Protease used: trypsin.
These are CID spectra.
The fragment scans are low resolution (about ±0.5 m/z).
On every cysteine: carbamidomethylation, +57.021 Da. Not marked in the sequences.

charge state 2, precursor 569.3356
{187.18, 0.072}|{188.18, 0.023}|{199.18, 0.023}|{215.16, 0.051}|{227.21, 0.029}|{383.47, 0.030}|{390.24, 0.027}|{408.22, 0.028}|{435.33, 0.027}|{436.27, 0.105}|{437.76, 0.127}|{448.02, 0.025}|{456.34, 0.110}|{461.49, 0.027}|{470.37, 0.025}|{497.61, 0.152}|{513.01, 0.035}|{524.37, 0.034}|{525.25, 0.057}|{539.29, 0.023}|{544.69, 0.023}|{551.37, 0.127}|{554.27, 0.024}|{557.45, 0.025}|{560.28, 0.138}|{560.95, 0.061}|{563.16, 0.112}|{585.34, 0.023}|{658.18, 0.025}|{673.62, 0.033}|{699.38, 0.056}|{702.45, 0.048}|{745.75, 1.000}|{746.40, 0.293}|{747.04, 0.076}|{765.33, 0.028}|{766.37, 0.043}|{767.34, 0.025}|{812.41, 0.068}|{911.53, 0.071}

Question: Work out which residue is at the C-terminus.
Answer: Lysine, written K.

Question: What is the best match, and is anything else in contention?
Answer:
* LLVLNHETAK (99%)

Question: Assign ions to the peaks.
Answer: 560.28 p-H2O++, 456.34 y8++, 911.53 y8+, 812.41 y7+, 699.38 y6+, 513.01 y9++, 227.21 b2+, 199.18 a2+, 585.34 y5+